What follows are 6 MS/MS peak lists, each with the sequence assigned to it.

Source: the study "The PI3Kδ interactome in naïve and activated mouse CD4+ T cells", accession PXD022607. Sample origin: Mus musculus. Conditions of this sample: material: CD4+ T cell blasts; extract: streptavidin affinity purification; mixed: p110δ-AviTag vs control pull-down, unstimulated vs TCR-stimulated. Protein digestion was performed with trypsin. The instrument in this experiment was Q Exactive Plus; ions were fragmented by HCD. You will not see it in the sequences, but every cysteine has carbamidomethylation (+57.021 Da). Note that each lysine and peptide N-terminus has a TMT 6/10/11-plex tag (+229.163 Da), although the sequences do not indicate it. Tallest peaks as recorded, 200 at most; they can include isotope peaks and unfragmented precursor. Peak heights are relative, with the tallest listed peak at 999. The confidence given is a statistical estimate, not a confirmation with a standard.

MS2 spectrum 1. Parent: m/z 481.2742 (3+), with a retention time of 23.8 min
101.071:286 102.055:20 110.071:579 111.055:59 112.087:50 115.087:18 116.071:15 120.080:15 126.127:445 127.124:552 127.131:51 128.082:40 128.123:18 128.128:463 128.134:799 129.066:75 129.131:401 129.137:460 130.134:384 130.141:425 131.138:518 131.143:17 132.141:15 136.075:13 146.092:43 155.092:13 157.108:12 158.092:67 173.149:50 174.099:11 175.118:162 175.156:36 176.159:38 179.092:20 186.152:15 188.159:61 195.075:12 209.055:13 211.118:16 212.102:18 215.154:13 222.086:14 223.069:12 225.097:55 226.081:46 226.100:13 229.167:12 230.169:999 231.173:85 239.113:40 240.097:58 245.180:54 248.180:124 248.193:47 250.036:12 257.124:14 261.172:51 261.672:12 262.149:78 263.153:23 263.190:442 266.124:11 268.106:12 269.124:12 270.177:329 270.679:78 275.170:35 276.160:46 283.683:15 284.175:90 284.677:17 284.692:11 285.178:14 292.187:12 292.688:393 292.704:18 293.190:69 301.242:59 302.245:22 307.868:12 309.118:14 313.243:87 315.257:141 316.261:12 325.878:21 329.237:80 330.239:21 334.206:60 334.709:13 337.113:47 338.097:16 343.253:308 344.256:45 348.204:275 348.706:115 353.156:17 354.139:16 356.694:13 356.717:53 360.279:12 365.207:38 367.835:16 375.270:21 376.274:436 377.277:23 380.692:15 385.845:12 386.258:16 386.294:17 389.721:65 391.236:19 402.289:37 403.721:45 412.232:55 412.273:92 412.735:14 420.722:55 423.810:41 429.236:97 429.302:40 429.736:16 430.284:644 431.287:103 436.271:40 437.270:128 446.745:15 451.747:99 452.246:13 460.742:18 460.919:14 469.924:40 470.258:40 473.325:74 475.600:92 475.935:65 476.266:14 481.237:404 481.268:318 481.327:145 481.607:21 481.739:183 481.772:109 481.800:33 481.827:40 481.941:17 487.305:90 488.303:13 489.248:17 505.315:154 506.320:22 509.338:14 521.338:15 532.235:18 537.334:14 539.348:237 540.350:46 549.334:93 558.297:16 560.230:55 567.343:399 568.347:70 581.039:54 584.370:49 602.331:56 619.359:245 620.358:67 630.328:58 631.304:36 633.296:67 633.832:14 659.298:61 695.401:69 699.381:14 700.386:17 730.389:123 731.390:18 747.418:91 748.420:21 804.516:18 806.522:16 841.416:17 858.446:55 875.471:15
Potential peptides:
1. ISHQQNEK (99%)
Elemental formula: C56[13C]8H106N16[15N]2O19
Mass error: -5.7 ppm
Order taken from the database: none
Fragment assignments:
- imm. Q, 101.07
- imm. E, 102.06
- imm. H, 110.07
- reporter, 126.13
- reporter, 127.12
- reporter, 127.13
- reporter, 128.12
- reporter, 128.13
- reporter, 128.13
- reporter, 129.13
- reporter, 129.14
- reporter, 130.13
- reporter, 130.14
- reporter, 131.14
- reporter, 131.14
- reporter isotope, 132.14
- int(SH), 225.10
- int(SH) isotope, 226.10
- cleaved tag, 230.17
- cleaved tag isotope, 231.17
- int(QQ), 257.12
- int(HQ), 266.12
- b3-H2O^2+, 275.17
- b3^2+, 284.18
- b3^2+ isotope, 284.68
- a1, 315.26
- a1 isotope, 316.26
- b1, 343.25
- b1 isotope, 344.26
- b4^2+, 348.20
- b4^2+ isotope, 348.71
- int(SHQ), 353.16
- y4-H2O^2+, 365.21
- y1, 376.27
- y1 isotope, 377.28
- a2, 402.29
- b5-NH3^2+, 403.72
- b5^2+, 412.23
- b2-H2O, 412.27
- b5^2+ isotope, 412.74
- y5-H2O^2+, 429.24
- y5-H2O^2+ isotope, 429.74
- b2, 430.28
- b2 isotope, 431.29
- b6-NH3^2+, 460.74
- precursor-NH3^3+, 475.60
- precursor-NH3^3+ isotope, 475.94
- precursor-NH3^3+ 2nd isotope, 476.27
- y2-H2O, 487.31
- y2-H2O isotope, 488.30
- y2, 505.32
- y2 isotope, 506.32
- a3, 539.35
- a3 isotope, 540.35
- b3-H2O, 549.33
- b3, 567.34
- b3 isotope, 568.35
- y3-NH3, 602.33
- y3, 619.36
- y3 isotope, 620.36
- b4, 695.40
- y4-NH3, 730.39
- y4-NH3 isotope, 731.39
- y4, 747.42
- y4 isotope, 748.42
- y5-NH3, 858.45
- y5, 875.47

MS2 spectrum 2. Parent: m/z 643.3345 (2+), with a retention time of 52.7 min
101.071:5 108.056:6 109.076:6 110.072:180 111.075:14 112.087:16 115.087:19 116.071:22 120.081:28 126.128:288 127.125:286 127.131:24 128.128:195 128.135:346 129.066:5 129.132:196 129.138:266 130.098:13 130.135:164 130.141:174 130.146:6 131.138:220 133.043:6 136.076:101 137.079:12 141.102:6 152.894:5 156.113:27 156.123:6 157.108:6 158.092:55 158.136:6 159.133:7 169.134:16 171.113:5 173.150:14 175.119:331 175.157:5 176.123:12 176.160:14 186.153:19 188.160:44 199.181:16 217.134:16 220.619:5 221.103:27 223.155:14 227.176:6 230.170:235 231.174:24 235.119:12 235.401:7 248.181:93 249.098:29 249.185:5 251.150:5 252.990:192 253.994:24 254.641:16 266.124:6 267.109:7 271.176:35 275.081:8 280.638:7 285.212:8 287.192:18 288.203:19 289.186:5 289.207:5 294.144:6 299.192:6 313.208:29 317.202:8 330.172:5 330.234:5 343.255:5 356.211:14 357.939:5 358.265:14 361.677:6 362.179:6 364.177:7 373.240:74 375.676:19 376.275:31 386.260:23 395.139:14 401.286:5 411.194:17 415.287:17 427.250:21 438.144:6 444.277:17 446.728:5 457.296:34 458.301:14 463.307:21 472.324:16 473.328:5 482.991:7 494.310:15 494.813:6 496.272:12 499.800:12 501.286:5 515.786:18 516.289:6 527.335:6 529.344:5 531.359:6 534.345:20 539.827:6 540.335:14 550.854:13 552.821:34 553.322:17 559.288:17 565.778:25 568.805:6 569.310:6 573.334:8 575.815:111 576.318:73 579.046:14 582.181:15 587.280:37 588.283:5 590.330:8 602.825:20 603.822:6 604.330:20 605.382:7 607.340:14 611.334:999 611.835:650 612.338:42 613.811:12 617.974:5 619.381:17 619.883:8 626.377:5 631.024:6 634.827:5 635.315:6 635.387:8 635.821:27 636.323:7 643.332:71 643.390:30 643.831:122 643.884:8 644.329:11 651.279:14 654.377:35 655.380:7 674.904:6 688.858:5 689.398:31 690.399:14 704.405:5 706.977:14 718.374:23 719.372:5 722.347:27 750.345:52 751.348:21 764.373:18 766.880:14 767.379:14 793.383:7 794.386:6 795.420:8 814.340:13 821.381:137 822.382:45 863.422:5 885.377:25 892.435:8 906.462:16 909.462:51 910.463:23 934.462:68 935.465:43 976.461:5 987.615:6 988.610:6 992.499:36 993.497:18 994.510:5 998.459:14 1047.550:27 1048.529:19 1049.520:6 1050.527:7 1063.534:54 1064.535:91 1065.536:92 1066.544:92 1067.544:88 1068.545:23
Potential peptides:
1. M(+15.99)NCYALIR (90%)
Elemental formula: C52[13C]4H93N14[15N]O15S2
Mass error: +1.8 ppm
Order taken from the database: none
Fragment assignments:
- imm. R-NH3, 112.09
- reporter, 126.13
- reporter, 127.13
- reporter, 127.13
- reporter, 128.13
- reporter, 128.14
- reporter, 129.13
- reporter, 129.14
- reporter, 130.14
- reporter, 130.14
- reporter, 130.15
- reporter, 131.14
- imm. C(cam), 133.04
- imm. Y, 136.08
- imm. Y isotope, 137.08
- y1-H2O, 157.11
- y1-NH3, 158.09
- y1, 175.12
- y1 isotope, 176.12
- cleaved tag, 230.17
- cleaved tag isotope, 231.17
- y2-NH3, 271.18
- y2, 288.20
- y2 isotope, 289.21
- y3, 401.29
- b2-CH4SO, 427.25
- y4, 472.32
- y4 isotope, 473.33
- b3-CH4SO, 587.28
- b3-CH4SO isotope, 588.28
- precursor-CH4SO^2+, 611.33
- precursor-CH4SO^2+ isotope, 611.84
- precursor-CH4SO^2+ 2nd isotope, 612.34
- y5, 635.39
- precursor^2+, 643.33
- b3, 651.28
- b4-CH4SO, 750.35
- b4-CH4SO isotope, 751.35
- y6, 795.42
- b4, 814.34
- b5-CH4SO, 821.38
- b5-CH4SO isotope, 822.38
- b5, 885.38
- y7-NH3, 892.44
- y7, 909.46
- y7 isotope, 910.46
- b6-CH4SO, 934.46
- b6-CH4SO isotope, 935.47
- b6, 998.46
- b7-CH4SO, 1047.55

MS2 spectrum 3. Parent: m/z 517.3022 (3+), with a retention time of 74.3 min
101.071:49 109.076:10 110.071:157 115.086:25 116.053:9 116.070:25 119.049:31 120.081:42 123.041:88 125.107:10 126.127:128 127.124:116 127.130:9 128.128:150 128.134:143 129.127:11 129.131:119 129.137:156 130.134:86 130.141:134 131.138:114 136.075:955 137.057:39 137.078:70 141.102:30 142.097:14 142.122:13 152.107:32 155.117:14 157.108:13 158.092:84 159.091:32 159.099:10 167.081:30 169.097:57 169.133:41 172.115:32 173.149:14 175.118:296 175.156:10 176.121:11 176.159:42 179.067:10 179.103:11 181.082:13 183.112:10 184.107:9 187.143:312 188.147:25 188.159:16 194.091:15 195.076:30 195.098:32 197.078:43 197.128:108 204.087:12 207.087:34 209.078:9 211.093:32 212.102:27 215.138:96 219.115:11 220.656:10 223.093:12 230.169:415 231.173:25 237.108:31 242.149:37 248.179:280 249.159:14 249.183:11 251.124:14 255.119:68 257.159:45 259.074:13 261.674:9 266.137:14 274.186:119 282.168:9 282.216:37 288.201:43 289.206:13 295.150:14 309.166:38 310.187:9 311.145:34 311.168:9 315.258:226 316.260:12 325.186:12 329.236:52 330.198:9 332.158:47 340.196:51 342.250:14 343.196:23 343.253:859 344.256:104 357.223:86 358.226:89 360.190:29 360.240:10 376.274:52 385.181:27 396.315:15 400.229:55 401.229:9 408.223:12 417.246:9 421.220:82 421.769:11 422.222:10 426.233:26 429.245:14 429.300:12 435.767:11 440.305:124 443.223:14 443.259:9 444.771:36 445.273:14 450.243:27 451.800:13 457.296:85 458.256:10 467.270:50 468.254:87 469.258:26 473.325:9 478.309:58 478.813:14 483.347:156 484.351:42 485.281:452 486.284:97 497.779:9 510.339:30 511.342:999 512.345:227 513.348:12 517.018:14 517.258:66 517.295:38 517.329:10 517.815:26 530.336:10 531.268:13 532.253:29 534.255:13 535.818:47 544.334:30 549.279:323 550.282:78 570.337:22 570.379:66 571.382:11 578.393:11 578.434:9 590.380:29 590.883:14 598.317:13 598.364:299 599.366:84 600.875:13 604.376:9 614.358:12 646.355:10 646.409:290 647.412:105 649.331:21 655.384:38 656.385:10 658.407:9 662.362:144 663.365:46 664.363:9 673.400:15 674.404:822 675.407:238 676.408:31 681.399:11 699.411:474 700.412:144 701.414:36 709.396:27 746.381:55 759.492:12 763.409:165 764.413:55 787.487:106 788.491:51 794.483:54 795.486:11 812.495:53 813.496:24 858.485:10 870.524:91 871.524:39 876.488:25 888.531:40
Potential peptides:
1. LPAYLTIQM(+15.99)VR (99%)
Elemental formula: C68[13C]4H121N16[15N]O18S
Mass error: -3.4 ppm
Order taken from the database: none
Fragment assignments:
- imm. Q, 101.07
- reporter, 126.13
- reporter, 127.12
- reporter, 127.13
- reporter, 128.13
- reporter, 128.13
- reporter, 129.13
- reporter, 129.13
- reporter, 129.14
- reporter, 130.13
- reporter, 130.14
- reporter, 131.14
- imm. Y, 136.08
- imm. Y isotope, 137.08
- int(PA-CO), 141.10
- y1-H2O, 157.11
- y1-NH3, 158.09
- int(PA), 169.10
- y1, 175.12
- y1 isotope, 176.12
- int(LT-CO), 187.14
- int(LT-CO) isotope, 188.15
- int(LT-H2O), 197.13
- int(LT), 215.14
- cleaved tag, 230.17
- cleaved tag isotope, 231.17
- int(IQ), 242.15
- y2-NH3, 257.16
- y2, 274.19
- a1, 315.26
- a1 isotope, 316.26
- int(TIQ-H2O), 325.19
- int(PAY), 332.16
- int(TIQ), 343.20
- b1, 343.25
- b1 isotope, 344.26
- y3-CH4SO, 357.22
- y3, 421.22
- y3 isotope, 422.22
- b2, 440.31
- a3, 483.35
- a3 isotope, 484.35
- y4-CH4SO, 485.28
- y4-CH4SO isotope, 486.28
- b3, 511.34
- b3 isotope, 512.35
- b3 2nd isotope, 513.35
- y4-H2O, 531.27
- y4-NH3, 532.25
- y4, 549.28
- y4 isotope, 550.28
- y5-CH4SO, 598.36
- y5-CH4SO isotope, 599.37
- a4, 646.41
- a4 isotope, 647.41
- y5, 662.36
- y5 isotope, 663.37
- y5 2nd isotope, 664.36
- b4, 674.40
- b4 isotope, 675.41
- b4 2nd isotope, 676.41
- y6-CH4SO, 699.41
- y6-CH4SO isotope, 700.41
- y6-CH4SO 2nd isotope, 701.41
- y6-NH3, 746.38
- a5, 759.49
- y6, 763.41
- y6 isotope, 764.41
- b5, 787.49
- b5 isotope, 788.49
- y7-CH4SO, 812.50
- y7-CH4SO isotope, 813.50
- y7-H2O, 858.49
- b6-H2O, 870.52
- b6-H2O isotope, 871.52
- y7, 876.49
- b6, 888.53

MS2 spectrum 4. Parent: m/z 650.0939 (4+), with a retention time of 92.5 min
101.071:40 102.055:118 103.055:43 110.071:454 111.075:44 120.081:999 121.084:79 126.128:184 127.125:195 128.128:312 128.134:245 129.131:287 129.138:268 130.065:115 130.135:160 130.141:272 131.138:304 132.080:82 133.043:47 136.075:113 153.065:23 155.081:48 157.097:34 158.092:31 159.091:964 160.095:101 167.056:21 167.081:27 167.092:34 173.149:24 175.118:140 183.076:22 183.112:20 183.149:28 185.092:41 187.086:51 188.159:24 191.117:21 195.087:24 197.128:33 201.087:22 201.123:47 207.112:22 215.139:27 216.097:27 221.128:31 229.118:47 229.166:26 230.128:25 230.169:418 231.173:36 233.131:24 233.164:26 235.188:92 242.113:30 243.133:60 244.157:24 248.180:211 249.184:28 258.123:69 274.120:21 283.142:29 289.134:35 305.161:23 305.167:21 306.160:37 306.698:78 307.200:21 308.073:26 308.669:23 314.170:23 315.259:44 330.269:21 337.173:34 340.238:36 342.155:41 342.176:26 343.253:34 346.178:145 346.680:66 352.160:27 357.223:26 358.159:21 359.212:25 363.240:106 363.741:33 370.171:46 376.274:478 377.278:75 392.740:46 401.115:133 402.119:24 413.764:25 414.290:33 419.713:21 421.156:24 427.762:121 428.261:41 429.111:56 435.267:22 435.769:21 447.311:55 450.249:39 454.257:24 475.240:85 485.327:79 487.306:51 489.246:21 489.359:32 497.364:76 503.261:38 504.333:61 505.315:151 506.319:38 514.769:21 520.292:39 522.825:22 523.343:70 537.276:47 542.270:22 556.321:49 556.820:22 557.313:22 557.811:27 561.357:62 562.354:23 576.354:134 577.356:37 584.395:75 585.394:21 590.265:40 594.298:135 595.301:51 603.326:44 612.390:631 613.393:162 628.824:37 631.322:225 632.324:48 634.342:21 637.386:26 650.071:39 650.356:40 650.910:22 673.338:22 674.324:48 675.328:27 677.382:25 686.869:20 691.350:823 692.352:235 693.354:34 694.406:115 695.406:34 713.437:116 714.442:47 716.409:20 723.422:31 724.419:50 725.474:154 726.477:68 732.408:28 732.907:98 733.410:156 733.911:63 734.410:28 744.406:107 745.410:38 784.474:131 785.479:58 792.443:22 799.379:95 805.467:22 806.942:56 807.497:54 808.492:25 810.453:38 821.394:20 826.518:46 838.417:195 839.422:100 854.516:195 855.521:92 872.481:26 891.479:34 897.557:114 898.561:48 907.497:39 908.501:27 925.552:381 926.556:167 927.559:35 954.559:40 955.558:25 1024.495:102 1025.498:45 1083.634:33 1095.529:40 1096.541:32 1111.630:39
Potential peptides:
1. IAAVEALCM(+15.99)LAQSSPSFAEK (99%)
Elemental formula: C108[13C]8H191N25[15N]2O35S2
Mass error: -7.0 ppm
Order taken from the database: C8-S14
Fragment assignments:
- imm. Q, 101.07
- imm. E, 102.06
- imm. F, 120.08
- imm. F isotope, 121.08
- reporter, 126.13
- reporter, 127.13
- reporter, 128.13
- reporter, 128.13
- reporter, 129.13
- reporter, 129.14
- reporter, 130.14
- reporter, 130.14
- reporter, 131.14
- imm. C(cam), 133.04
- cleaved tag, 230.17
- cleaved tag isotope, 231.17
- y2-H2O^2+, 244.16
- int(EAL), 314.17
- a1, 315.26
- b1, 343.25
- y1, 376.27
- y1 isotope, 377.28
- b2, 414.29
- int(LCM(+15.99)), 421.16
- y6^2+, 454.26
- b3, 485.33
- y2-H2O, 487.31
- y2, 505.32
- y2 isotope, 506.32
- y3, 576.35
- y3 isotope, 577.36
- b4, 584.40
- b4 isotope, 585.39
- b5, 713.44
- b5 isotope, 714.44
- y4, 723.42
- b6, 784.47
- b6 isotope, 785.48
- y5-H2O, 792.44
- y5, 810.45
- b7, 897.56
- b7 isotope, 898.56

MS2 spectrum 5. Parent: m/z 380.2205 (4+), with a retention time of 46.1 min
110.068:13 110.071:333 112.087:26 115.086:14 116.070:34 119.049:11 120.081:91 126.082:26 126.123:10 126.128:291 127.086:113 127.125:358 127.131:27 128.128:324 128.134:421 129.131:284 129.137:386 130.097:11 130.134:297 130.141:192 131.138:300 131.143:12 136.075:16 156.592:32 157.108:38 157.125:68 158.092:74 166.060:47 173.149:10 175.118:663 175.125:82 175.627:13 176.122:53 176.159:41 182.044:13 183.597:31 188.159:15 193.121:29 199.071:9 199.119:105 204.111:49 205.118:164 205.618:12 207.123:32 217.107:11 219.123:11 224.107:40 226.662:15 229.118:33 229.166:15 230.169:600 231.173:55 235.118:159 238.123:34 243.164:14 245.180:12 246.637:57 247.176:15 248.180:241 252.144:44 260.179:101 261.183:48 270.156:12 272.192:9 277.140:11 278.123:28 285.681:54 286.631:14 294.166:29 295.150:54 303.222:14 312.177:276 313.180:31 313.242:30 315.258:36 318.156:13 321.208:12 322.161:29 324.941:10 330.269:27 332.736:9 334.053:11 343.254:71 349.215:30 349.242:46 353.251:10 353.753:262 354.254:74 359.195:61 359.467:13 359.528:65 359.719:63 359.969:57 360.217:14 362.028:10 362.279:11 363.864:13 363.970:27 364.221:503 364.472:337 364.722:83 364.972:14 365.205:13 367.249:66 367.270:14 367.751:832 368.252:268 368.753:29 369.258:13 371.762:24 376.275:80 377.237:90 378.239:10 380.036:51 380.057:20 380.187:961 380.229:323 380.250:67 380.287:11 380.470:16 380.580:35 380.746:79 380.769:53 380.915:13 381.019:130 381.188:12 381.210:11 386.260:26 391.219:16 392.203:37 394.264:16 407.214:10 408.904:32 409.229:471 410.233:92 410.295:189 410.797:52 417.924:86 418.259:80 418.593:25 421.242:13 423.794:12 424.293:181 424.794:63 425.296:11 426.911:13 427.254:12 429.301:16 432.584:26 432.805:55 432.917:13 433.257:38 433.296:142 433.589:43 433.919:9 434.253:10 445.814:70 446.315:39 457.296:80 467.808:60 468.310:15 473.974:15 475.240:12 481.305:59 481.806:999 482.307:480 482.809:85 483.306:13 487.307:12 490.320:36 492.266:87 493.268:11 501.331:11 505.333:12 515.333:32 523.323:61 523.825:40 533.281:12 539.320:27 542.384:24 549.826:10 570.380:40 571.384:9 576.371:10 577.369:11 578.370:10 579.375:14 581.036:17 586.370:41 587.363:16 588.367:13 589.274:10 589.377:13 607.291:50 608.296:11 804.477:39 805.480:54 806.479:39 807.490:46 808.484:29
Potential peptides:
1. FKIDM(+15.99)PHR (99%)
Elemental formula: C63[13C]8H114N16[15N]2O16S
Mass error: -4.0 ppm
Order taken from the database: none
Fragment assignments:
- imm. H, 110.07
- imm. R-NH3, 112.09
- imm. F, 120.08
- reporter, 126.12
- reporter, 126.13
- reporter, 127.13
- reporter, 127.13
- reporter, 128.13
- reporter, 128.13
- reporter, 129.13
- reporter, 129.14
- reporter, 130.13
- reporter, 130.14
- reporter, 131.14
- reporter, 131.14
- y2^2+, 156.59
- y1-H2O, 157.11
- y1-NH3, 158.09
- y1, 175.12
- y1 isotope, 176.12
- y3^2+, 205.12
- y3^2+ isotope, 205.62
- int(PH-CO), 207.12
- int(ID), 229.12
- cleaved tag, 230.17
- cleaved tag isotope, 231.17
- int(PH), 235.12
- y2-H2O, 294.17
- y2-NH3, 295.15
- y2, 312.18
- y2 isotope, 313.18
- a1, 349.24
- precursor-CH4SO^4+, 364.22
- precursor-CH4SO^4+ isotope, 364.47
- precursor-CH4SO^4+ 2nd isotope, 364.72
- precursor-CH4SO^4+ 3rd isotope, 364.97
- b2^2+, 367.75
- b2^2+ isotope, 368.25
- b2^2+ 2nd isotope, 368.75
- b2^2+ 3rd isotope, 369.26
- b1, 377.24
- b1 isotope, 378.24
- y3-H2O, 391.22
- y3-NH3, 392.20
- y3, 409.23
- y3 isotope, 410.23
- b3^2+, 424.29
- b3^2+ isotope, 424.79
- b3^2+ 2nd isotope, 425.30
- b4^2+, 481.81
- b4^2+ isotope, 482.31
- b4^2+ 2nd isotope, 482.81
- y4-CH4SO, 492.27
- y4-CH4SO isotope, 493.27
- int(KID), 586.37
- y5-CH4SO, 607.29
- y5-CH4SO isotope, 608.30

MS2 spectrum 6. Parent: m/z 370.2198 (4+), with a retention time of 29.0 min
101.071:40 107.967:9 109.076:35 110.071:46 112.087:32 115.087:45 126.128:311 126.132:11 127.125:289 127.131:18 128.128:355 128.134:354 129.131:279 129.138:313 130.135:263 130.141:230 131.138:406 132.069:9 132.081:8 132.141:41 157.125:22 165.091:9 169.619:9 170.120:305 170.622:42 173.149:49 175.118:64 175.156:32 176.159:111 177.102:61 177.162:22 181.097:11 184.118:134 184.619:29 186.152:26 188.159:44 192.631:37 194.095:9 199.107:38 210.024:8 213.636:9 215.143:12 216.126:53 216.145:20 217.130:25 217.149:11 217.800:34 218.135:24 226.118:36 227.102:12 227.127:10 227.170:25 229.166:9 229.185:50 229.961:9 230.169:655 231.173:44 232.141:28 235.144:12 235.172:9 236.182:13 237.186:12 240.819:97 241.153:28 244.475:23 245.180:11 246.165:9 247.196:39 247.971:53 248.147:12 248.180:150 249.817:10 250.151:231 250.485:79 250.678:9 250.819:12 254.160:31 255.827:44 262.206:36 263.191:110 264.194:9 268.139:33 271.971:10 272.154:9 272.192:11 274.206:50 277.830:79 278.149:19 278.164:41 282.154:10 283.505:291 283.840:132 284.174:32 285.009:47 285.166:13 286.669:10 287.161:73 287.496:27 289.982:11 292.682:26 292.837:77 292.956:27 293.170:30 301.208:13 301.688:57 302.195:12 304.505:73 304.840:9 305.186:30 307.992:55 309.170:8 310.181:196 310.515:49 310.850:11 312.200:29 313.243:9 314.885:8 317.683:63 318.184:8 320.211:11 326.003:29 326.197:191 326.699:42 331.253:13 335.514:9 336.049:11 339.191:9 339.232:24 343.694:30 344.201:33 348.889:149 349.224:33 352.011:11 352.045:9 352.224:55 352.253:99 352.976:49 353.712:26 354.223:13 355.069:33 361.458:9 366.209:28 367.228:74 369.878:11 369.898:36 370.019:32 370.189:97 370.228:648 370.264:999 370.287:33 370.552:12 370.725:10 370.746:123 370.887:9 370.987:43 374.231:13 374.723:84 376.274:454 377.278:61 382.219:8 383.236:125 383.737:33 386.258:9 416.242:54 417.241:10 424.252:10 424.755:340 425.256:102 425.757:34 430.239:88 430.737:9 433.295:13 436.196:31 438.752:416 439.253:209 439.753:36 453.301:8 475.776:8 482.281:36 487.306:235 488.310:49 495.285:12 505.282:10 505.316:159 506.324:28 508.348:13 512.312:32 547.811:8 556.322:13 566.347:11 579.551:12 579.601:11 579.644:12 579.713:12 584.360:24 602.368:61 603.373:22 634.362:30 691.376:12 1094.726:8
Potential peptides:
1. HQRPQPEK (99%)
Elemental formula: C59[13C]8H110N18[15N]2O17
Mass error: -4.5 ppm
Order taken from the database: none
Fragment assignments:
- imm. Q, 101.07
- imm. H, 110.07
- imm. R-NH3, 112.09
- reporter, 126.13
- reporter, 126.13
- reporter, 127.13
- reporter, 127.13
- reporter, 128.13
- reporter, 128.13
- reporter, 129.13
- reporter, 129.14
- reporter, 130.14
- reporter, 130.14
- reporter, 131.14
- reporter isotope, 132.14
- b1^2+, 184.12
- b1^2+ isotope, 184.62
- b3^3+, 217.80
- b3^3+ isotope, 218.14
- cleaved tag, 230.17
- cleaved tag isotope, 231.17
- b2^2+, 248.15
- b4^3+, 250.15
- b4^3+ isotope, 250.49
- b4^3+ 2nd isotope, 250.82
- y3-H2O^2+, 292.68
- b5^3+, 292.84
- b5^3+ isotope, 293.17
- y3^2+, 301.69
- b3-NH3^2+, 317.68
- b3-NH3^2+ isotope, 318.18
- b3^2+, 326.20
- b3^2+ isotope, 326.70
- a1, 339.23
- b4-NH3^2+, 366.21
- b1, 367.23
- b4^2+, 374.72
- y1, 376.27
- y1 isotope, 377.28
- int(QRP), 382.22
- b5-NH3^2+, 430.24
- b5-NH3^2+ isotope, 430.74
- b5^2+, 438.75
- b5^2+ isotope, 439.25
- b5^2+ 2nd isotope, 439.75
- y2-H2O, 487.31
- y2-H2O isotope, 488.31
- b2, 495.29
- y2, 505.32
- y2 isotope, 506.32
- y7-NH3^2+, 547.81
- y7^2+, 556.32
- y3-H2O, 584.36
- y3, 602.37
- y3 isotope, 603.37
- b3-NH3, 634.36